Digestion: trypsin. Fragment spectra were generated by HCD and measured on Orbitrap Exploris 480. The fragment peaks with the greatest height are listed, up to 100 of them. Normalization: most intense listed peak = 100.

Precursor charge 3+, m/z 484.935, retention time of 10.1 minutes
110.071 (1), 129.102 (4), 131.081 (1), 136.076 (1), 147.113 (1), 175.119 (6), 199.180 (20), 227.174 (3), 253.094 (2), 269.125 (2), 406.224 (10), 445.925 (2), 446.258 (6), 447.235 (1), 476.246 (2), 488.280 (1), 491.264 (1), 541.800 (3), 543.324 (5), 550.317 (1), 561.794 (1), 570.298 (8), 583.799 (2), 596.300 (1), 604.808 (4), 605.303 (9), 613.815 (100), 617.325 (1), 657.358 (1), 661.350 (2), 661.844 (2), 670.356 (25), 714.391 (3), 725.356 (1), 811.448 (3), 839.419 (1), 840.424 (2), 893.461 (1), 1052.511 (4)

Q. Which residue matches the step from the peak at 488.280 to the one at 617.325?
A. The gap amounts to 129.045; the matching residue is glutamate (E) at residue mass 129.043.

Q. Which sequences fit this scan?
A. IISGTAHRELAER (prob. 99%)

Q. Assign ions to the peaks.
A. 175.12 = y(1) +R | 488.28 = y(4) +LAE | 617.33 = y(5) +E | 491.26 = y(8)++ +AHR | 570.30 = y(10)++ +GT | 613.82 = y(11)++ +S | 670.36 = y(12)++ +I | 227.17 = b(2) +II | 893.46 = y(7)-NH3 | 447.24 = y(7)-NH3++ | 604.81 = y(11)-H2O++ | 605.30 = y(11)-NH3++ | 661.35 = y(12)-H2O++ | 661.84 = y(12)-NH3++ | 199.18 = a(2) | 110.07 = imm(H)

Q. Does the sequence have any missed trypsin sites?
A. 1 left uncut: after R8.

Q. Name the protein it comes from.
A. Ribose-phosphate pyrophosphokinase (prs, B2UL20), residues 3 to 15.

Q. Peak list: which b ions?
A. b2.

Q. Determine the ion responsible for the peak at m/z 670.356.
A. The ion y(12)++ accounts for m/z 670.356: the last 12 residues (ISGTAHRELAER), charge 2+.